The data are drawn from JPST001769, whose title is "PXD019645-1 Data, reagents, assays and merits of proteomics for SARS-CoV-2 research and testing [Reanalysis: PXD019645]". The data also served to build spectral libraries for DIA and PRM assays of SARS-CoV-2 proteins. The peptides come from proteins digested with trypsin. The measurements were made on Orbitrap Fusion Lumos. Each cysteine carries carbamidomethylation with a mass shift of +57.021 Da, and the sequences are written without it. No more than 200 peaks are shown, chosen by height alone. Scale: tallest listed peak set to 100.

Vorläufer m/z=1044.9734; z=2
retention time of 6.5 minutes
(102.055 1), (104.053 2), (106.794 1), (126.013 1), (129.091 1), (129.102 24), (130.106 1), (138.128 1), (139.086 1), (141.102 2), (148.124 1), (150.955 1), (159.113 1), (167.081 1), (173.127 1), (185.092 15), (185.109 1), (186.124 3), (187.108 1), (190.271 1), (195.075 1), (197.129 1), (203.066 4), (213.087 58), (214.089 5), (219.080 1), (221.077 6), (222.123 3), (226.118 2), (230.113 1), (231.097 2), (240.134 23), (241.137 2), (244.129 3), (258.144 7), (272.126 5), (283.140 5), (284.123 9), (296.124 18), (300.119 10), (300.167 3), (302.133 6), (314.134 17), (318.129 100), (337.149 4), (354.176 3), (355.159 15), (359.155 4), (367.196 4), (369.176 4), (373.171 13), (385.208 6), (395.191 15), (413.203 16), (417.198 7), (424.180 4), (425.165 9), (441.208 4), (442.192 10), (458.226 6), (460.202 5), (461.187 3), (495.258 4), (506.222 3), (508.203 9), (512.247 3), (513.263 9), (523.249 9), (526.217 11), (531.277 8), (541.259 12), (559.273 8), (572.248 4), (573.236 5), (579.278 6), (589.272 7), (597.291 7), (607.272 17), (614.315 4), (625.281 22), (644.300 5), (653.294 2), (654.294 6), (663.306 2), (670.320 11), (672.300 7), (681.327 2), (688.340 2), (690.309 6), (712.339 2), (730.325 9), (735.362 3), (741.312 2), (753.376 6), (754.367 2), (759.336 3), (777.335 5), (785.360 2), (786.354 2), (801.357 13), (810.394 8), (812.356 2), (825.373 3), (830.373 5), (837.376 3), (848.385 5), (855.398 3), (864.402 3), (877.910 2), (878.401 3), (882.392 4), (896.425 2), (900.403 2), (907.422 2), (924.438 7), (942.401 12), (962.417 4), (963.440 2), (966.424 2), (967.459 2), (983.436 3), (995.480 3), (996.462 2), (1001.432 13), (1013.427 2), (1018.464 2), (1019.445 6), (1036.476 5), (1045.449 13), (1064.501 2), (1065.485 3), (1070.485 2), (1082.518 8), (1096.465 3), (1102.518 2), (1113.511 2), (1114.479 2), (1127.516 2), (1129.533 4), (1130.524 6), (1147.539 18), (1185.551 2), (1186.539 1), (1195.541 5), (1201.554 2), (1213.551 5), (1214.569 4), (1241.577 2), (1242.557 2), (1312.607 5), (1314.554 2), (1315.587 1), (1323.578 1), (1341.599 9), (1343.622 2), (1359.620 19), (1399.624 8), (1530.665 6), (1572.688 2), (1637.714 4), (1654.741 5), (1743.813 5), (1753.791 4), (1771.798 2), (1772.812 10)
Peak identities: a1 = 102.055 | immonium M = 104.053 | internal SV-28 = 159.113 | internal PD-28 = 185.092 | internal GK = 186.124 | internal SV = 187.108 | internal VP = 197.129 | y2-18 = 203.066 | internal PD = 213.087 | internal PD M+1 = 214.089 | internal MS = 219.080 | y2 = 221.077 | b2-18 = 240.134 | b2-18 M+1 = 241.137 | internal KD = 244.129 | b2 = 258.144 | internal DSV-18 = 284.123 | internal PDT-18 = 296.124 | y3-18 = 300.119 | internal NGK = 300.167 | internal DSV = 302.133 | internal PDT = 314.134 | y3 = 318.129 | b3-18 = 355.159 | b3 = 373.171 | internal PDTV = 413.203 | y4 = 417.198 | internal PDPD = 425.165 | b4-18 = 442.192 | b4 = 460.202 | internal PDPDT = 526.217 | a5 = 531.277 | b5-18 = 541.259 | b5 = 559.273 | internal PDPDTV = 625.281 | b6-18 = 672.300 | b6 = 690.309 | y7 = 730.325 | b7-18 = 759.336 | b7 = 777.335 | b15^2 = 786.354 | b8-18 = 830.373 | b8 = 848.385 | b17-17^2 = 877.910 | y9 = 942.401 | b9 = 962.417 | b19-18^2 = 983.436 | b10-18 = 1001.432 | b10 = 1019.445 | y10 = 1070.485 | y11 = 1127.516 | b11-18 = 1129.533 | b11-17 = 1130.524 | b11 = 1147.539 | y12 = 1241.577 | y13 = 1312.607 | b13-18 = 1341.599 | b13 = 1359.620 | y14 = 1399.624 | y15 = 1530.665 | b16-18 = 1654.741 | a17 = 1743.813 | b17-18 = 1753.791 | b17 = 1771.798
Candidate: EKDSVMSANGKPDPDTVPDS
Est. probability: 99%
Other possibilities: nothing close
Modified residues: none | Molecular formula: C85H137N23O36S | Monoisotopic mass: 2087.9317 Da | Error: +0.2 ppm | Intensity explained: 61% | Cleavages seen: 15 of 19 | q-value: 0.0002 | Neutral mass: 2087.932 Da